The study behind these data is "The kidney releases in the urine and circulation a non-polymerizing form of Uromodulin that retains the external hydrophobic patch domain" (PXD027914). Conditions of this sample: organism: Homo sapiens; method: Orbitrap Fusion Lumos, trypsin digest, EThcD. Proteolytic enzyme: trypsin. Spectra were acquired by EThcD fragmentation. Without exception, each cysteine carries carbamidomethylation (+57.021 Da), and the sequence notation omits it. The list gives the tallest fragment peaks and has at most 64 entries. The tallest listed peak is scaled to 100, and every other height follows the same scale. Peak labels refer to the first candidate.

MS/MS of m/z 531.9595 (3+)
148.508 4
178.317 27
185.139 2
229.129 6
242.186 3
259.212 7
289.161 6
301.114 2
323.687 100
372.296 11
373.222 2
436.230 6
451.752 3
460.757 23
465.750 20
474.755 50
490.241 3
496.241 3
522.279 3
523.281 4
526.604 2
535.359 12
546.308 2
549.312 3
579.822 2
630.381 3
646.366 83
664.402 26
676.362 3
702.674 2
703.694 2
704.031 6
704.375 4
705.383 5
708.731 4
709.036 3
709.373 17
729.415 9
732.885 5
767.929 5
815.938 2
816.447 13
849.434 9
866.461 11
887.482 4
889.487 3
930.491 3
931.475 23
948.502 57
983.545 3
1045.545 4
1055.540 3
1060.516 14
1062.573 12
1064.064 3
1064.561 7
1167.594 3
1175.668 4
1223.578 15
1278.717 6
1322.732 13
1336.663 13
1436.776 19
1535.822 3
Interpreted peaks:
y2: 289.161
y3: 436.230
y4: 549.312
y5: 646.366
y5++: 323.687
y6++: 373.222
z6: 729.415
z7: 816.447
z8: 931.475
z9: 1060.516
z10: 1223.578
z11: 1336.663
z12++: 732.885
b2: 242.186
b7: 849.434
b8: 948.502
b8++: 474.755
b9: 1045.545
b9++: 523.281
b10++: 579.822
c2: 259.212
c3: 372.296
c4: 535.359
c5: 664.402
c7: 866.461
c9: 1062.573
c10: 1175.668
c11: 1322.732
c12: 1436.776
b8-H2O: 930.491
b8-H2O++: 465.750
Interpretation: IKLYEDSVPLFNR (99%)
Chemical formula: C74H116N18O21 | Monoisotopic mass: 1592.8562 Da | Intensity explained: 77% | Bonds covered: 12 of 12 | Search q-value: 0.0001 | Order not shown by the fragments: none